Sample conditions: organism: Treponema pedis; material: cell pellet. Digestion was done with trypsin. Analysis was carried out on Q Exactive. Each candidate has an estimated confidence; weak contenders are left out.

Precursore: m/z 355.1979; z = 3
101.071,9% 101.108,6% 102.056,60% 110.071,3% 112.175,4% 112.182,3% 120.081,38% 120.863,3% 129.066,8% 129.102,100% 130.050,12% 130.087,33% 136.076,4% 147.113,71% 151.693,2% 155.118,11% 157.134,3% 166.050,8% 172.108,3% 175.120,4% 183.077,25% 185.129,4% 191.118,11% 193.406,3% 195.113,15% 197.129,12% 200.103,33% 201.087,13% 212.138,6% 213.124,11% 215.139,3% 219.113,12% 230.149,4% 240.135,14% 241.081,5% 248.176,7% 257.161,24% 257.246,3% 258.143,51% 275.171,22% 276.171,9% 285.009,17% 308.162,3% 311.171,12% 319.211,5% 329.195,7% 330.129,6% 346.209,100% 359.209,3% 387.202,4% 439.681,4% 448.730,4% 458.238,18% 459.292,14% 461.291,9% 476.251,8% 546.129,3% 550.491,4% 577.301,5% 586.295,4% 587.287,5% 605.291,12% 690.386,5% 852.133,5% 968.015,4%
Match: KFAEEIAQK (very strong, 99%)
Modified residues: none
Theoretical neutral mass: 1062.5710 Da
Precursor mass error: +0.9 ppm
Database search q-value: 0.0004
Precursor neutral mass: 1062.572 Da
Order not fixed by the main ion series: K1-F2, A3-E4
Labelled peaks:
101.071  Imm-Q
101.108  a1
102.056  Imm-E
120.081  Imm-F
129.102  y1-H2O
130.087  y1-NH3
147.113  y1
157.134  int IA-CO
172.108  int AQ-CO
183.077  int AE-H2O
185.129  int IA
191.118  int FA-CO
200.103  int AQ
201.087  int AE
219.113  int FA
230.149  y4 2+
248.176  a2
257.161  y2-H2O
258.143  y2-NH3
275.171  y2
276.171  b2
319.211  a3
329.195  b3-H2O
330.129  int AEE
346.209  y3
458.238  b4-H2O
459.292  y4
476.251  b4
577.301  a5
587.287  b5-H2O
605.291  b5